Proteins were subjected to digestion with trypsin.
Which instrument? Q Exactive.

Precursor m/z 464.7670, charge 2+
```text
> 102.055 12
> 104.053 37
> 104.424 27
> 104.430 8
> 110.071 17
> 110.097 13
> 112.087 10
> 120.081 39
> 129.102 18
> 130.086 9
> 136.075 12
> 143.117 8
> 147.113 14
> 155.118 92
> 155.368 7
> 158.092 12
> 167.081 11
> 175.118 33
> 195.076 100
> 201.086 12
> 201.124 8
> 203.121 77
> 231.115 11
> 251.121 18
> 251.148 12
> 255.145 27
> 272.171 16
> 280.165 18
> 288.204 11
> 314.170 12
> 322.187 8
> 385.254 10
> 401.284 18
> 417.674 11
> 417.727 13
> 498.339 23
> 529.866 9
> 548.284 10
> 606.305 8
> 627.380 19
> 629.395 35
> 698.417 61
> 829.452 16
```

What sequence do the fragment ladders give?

In neutral form, the 2+ precursor at m/z 464.7670 has a mass of 927.519 Da.

y series (read from the C-terminus; start 19.018, water plus a proton):
y1 175.118: +156.100 = R
y2 272.171: +97.053 = P
y3 385.254: +113.083 = L/I
y4 498.339: +113.085 = L/I
y5 627.380: +129.041 = E
y6 698.417: +71.037 = A
y7 829.452: +131.035 = M
From: last y ion; to: whole peptide (MH+); difference: 99.07 = V

The matching sequence is VMAELLPR, which has a calculated mass of 927.521 Da. The steps do not tell L from I, so the letters chosen there are not shown by the ladders.

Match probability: 99%
Explained peaks:
  203.121 a2
  698.417 y6
  104.053 imm. M
  175.118 y1
  255.145 y2-NH3
  498.339 y4
  627.380 y5
  272.171 y2
  829.452 y7
  158.092 y1-NH3
  102.055 imm. E
  314.170 int. AEL
  231.115 b2
  385.254 y3
  112.087 imm. R-NH3